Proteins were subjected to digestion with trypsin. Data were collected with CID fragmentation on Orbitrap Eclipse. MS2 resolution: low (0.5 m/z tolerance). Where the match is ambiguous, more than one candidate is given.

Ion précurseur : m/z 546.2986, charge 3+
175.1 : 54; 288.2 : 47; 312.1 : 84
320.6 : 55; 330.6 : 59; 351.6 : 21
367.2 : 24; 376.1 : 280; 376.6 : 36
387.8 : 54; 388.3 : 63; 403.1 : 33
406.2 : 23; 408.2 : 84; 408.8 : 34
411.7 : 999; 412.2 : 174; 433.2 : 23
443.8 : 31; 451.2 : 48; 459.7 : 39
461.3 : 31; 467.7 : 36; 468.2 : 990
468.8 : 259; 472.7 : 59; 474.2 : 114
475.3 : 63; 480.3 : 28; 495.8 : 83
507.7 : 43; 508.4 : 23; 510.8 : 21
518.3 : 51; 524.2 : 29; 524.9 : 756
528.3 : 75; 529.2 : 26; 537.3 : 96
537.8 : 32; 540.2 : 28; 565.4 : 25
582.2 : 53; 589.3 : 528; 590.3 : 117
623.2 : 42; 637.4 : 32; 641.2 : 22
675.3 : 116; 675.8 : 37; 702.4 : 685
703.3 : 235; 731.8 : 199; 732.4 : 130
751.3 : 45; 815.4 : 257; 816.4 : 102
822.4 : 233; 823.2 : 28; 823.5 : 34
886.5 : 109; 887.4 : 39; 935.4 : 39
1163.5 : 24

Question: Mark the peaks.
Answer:
m/z 175.1: y1
m/z 288.2: y2
m/z 474.2: y3
m/z 589.3: y4
m/z 702.4: y5
m/z 351.6: y5++
m/z 815.4: y6
m/z 408.2: y6++
m/z 886.5: y7
m/z 443.8: y7++
m/z 507.7: y8++
m/z 406.2: b1
m/z 623.2: b3
m/z 312.1: b3++
m/z 751.3: b4
m/z 376.1: b4++
m/z 822.4: b5
m/z 411.7: b5++
m/z 935.4: b6
m/z 468.2: b6++
m/z 524.9: b7++
m/z 1163.5: b8
m/z 675.3: b9++
m/z 731.8: b10++
m/z 590.3: y4 isotope
m/z 703.3: y5 isotope
m/z 816.4: y6 isotope
m/z 823.2: b5 isotope
m/z 887.4: y7 isotope

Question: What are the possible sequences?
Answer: [TMTpro]-TGC[Carbamidomethyl]QALLDWLR
Estimated probability: 99%

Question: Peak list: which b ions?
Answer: b1, b3, b4, b5, b6, b7, b8, b9 and b10.